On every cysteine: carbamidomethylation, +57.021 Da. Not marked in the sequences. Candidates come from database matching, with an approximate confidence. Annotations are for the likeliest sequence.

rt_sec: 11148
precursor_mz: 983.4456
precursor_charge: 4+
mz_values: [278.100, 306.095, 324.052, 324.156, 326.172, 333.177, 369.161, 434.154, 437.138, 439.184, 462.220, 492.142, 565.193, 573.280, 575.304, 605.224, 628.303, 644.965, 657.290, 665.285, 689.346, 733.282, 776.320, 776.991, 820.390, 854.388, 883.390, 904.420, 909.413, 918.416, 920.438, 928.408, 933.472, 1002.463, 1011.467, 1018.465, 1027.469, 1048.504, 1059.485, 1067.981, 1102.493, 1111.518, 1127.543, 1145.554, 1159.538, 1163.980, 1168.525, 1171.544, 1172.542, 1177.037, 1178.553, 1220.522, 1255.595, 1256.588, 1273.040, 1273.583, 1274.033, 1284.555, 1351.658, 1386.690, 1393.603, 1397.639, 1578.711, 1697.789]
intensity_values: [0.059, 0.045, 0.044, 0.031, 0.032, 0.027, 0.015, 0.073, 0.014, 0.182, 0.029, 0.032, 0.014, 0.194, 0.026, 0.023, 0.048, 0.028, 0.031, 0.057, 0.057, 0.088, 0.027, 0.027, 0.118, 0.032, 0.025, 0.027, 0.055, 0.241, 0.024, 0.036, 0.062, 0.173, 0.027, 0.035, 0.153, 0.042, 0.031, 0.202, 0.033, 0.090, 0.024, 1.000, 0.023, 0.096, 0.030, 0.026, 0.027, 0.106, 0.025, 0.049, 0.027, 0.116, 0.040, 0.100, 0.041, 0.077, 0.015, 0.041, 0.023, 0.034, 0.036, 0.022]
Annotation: y3 +DAK 333.18 | y4 +E 462.22 | y5 +L 575.30 | y6 +N 689.35 | y7 +M 820.39 | y8 +I 933.47 | y9 +D 1048.50 | y10 +P 1145.55 | y10++ 573.28 | y12 +LQ 1386.69 | b6 657.29 | b8 +PE 883.39 | b19++ 1027.47 | b23++ 1273.04 | b25++ +LQ 1393.60 | y10-H2O 1127.54 | y11-H2O 1255.60 | y11-NH3 1256.59 | y11-H2O++ 628.30 | b19-H2O++ 1018.47 | internal PPE 324.16 | internal PDI 326.17 | internal PPED 439.18
Ranking:
1) FAPPEDPEPWSGVRDGTSQP(ox)AM(ox)CLQPDIMNLEDAK - 50%
2) FAPPEDPEPW(ox)SGVRDGTSQPAM(ox)CLQPDIMNLEDAK - 35%
3) anything else - 15%
Organism: Mus musculus | Precursor neutral mass: 3929.753 Da

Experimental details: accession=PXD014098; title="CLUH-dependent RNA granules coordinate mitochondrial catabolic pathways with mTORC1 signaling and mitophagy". Sampled organism(s): Mus musculus. Sample conditions: material: primary hepatocytes; genotype: liver-specific Cluh knockout. Proteolysis: trypsin. Instrument = Q Exactive; fragmentation = HCD.